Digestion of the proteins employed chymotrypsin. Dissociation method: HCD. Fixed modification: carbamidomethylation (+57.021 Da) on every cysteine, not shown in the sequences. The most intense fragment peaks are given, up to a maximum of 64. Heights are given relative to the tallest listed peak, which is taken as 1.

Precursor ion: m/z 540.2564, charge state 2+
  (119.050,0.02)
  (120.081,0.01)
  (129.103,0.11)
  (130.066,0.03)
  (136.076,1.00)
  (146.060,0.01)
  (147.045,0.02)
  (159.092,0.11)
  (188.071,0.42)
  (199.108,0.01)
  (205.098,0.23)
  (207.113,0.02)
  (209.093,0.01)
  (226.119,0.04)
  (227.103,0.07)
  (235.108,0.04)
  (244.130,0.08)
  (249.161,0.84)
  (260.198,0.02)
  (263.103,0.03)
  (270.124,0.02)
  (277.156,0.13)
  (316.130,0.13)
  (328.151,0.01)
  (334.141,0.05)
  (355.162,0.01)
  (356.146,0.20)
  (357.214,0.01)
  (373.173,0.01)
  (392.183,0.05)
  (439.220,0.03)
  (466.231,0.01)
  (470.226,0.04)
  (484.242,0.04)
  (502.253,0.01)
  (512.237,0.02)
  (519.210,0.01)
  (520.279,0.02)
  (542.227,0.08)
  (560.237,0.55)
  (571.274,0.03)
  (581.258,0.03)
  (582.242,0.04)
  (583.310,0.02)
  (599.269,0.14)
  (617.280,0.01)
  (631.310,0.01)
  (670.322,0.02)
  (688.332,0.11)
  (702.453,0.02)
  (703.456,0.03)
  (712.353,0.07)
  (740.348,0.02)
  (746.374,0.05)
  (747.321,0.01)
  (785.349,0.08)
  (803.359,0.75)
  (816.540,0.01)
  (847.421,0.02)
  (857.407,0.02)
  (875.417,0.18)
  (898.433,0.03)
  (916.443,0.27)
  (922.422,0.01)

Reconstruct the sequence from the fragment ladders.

The precursor sits at m/z 540.2564 with charge 2+, so the neutral mass is 1078.498 Da.

y ions, from the C-terminus, starting at water plus a proton (19.018):
y1 205.098: +186.080 = W
y2 334.141: +129.043 = E
y4 560.237: +226.096 = a gap consistent with E + P
y5 688.332: +128.095 = K
y6 803.359: +115.027 = D
y7 916.443: +113.084 = L/I
The last y ion falls 163.06 short of MH+, which corresponds to Y

b series | from N-terminus | start H+ (1.007):
b2 277.156: +276.149 = a gap consistent with L/I + Y
b3 392.183: +115.027 = D
b4 520.279: +128.096 = K
b6 746.374: +226.095 = a gap consistent with E + P
b7 875.417: +129.043 = E
Spacing between the final b ion and MH+ minus water: 186.08 = W

Together the steps give YLDK(226.095 Da)EW, with each open stretch written as its mass. L = Leu or Ile.

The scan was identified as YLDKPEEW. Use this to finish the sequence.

PE accounts for the 226.095 gap (calc. 226.095).
Peptide mass: 1078.497 Da (calculated).

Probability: 0.99
Peak labels: 205.098 y1; 334.141 y2; 560.237 y4; 688.332 y5; 803.359 y6; 916.443 y7; 277.156 b2; 392.183 b3; 520.279 b4; 746.374 b6; 875.417 b7; 316.130 y2-H2O; 542.227 y4-H2O; 670.322 y5-H2O; 785.349 y6-H2O; 898.433 y7-H2O; 857.407 b7-H2O; 249.161 a2; 847.421 a7; 199.108 int. PE-CO; 209.093 int. PE-H2O; 227.103 int. PE; 244.130 int. DK; 356.146 int. PEE; 357.214 int. LDK; 470.226 int. DKPE; 484.242 int. KPEE; 136.076 immonium Y; 159.092 immonium W